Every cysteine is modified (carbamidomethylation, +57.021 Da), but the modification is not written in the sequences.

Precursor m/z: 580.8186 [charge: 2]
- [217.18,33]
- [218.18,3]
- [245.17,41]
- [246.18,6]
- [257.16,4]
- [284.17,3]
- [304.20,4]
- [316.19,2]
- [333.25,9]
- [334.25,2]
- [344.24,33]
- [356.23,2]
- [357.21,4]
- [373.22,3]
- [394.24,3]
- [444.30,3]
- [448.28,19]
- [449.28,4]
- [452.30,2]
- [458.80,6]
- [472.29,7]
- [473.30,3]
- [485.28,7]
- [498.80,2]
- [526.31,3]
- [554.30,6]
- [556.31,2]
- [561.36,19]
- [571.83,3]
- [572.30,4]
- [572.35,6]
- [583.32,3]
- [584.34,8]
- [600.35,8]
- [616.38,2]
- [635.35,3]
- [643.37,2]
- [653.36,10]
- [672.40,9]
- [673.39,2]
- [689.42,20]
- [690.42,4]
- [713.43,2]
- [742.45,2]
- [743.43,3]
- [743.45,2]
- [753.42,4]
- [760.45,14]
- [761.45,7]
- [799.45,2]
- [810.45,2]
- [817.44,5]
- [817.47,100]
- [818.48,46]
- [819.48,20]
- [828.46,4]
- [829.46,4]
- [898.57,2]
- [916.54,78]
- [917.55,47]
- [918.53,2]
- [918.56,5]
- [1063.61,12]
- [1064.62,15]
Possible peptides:
#1 PFVGAQLDSVK (0.99)
Molecular formula: C53H85N13O16; Intensity explained: 79%; Cleavages seen: 9 of 10; Observed mass: 1159.623 Da; Order not shown by the fragments: V10-K11
Annotation:
246.18 y2
333.25 y3
448.28 y4
561.36 y5
689.42 y6
760.45 y7
817.47 y8
916.54 y9
458.80 y9 2+
1063.61 y10
245.17 b2
344.24 b3
472.29 b5
600.35 b6
713.43 b7
828.46 b8
672.40 y6-NH3
742.45 y7-H2O
743.43 y7-NH3
799.45 y8-H2O
583.32 b6-NH3
810.45 b8-H2O
217.18 a2
373.22 a4
444.30 a5
449.28 y4 M+1
473.30 b5 M+1
673.39 y6-NH3 M+1
690.42 y6 M+1
761.45 y7 M+1
818.48 y8 M+1
917.55 y9 M+1

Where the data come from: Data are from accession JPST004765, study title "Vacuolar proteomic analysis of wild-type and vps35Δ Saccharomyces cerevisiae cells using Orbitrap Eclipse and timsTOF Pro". The sample was obtained from Saccharomyces cerevisiae. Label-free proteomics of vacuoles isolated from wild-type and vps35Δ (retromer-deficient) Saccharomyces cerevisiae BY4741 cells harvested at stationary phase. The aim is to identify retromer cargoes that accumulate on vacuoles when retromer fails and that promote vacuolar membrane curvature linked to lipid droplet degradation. Sample conditions: strain: BY4741; material: isolated vacuoles; genotype: vps35 deletion; time: stationary phase. Digestion enzyme: trypsin. Fragment m/z values are accurate only to about 0.5.